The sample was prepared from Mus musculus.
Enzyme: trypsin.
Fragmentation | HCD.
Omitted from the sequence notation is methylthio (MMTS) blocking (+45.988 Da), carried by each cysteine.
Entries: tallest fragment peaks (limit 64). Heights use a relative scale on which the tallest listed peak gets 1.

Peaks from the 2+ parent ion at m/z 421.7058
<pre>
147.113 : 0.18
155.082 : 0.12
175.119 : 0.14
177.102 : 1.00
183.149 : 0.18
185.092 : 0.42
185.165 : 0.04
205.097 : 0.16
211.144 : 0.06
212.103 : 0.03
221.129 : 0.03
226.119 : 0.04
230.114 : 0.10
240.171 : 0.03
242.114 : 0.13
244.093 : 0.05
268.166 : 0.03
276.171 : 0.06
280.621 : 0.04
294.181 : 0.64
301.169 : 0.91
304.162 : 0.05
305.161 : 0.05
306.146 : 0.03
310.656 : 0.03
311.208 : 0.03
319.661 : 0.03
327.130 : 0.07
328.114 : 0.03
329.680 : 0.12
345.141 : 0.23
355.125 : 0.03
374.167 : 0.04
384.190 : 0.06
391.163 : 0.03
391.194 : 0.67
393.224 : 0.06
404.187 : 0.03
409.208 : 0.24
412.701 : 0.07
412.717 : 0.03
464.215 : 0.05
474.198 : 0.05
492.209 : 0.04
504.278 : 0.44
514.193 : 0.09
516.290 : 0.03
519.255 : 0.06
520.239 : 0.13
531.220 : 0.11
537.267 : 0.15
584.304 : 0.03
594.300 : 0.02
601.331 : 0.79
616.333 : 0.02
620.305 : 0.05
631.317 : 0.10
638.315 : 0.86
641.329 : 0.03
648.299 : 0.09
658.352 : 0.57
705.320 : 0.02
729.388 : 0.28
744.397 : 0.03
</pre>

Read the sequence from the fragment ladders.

The neutral mass is 841.397 Da for the 2+ precursor at m/z 421.7058.

y ions, from the C-terminus, starting at water plus a proton (19.018):
y1 147.113: +128.095 = K
y2 294.181: +147.068 = F
y3 409.208: +115.027 = D
y4 537.267: +128.059 = Q
y5 638.315: +101.048 = T
How far from the last y ion to MH+? 204.09 = a gap that fits F + G (order open)

b ladder, starting at 1.007 for a proton, read from the N-terminus:
b2 205.097: +204.090 = a gap that fits F + G (order open)
b3 306.146: +101.049 = T

Sequence with mass gaps: [204.090]TQDFK.

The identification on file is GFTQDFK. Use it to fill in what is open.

Gap 204.090 -> GF (204.090)
Peptide mass: 841.397 Da (calculated).

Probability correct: 99%
Marked peaks: 147.113 = y1 | 177.102 = a2 | 205.097 = b2 | 212.103 = internal TQ-H2O | 230.114 = internal TQ | 244.093 = internal QD | 276.171 = y2-H2O | 294.181 = y2 | 306.146 = b3 | 310.656 = y5-H2O(2+) | 319.661 = y5(2+) | 327.130 = internal TQD-H2O | 345.141 = internal TQD | 384.190 = y6-H2O(2+) | 391.163 = internal QDF | 391.194 = y3-H2O | 409.208 = y3 | 412.701 = p-H2O(2+) | 492.209 = internal FTQD | 519.255 = y4-H2O | 520.239 = y4-NH3 | 531.220 = b5-H2O | 537.267 = y4 | 620.305 = y5-H2O | 638.315 = y5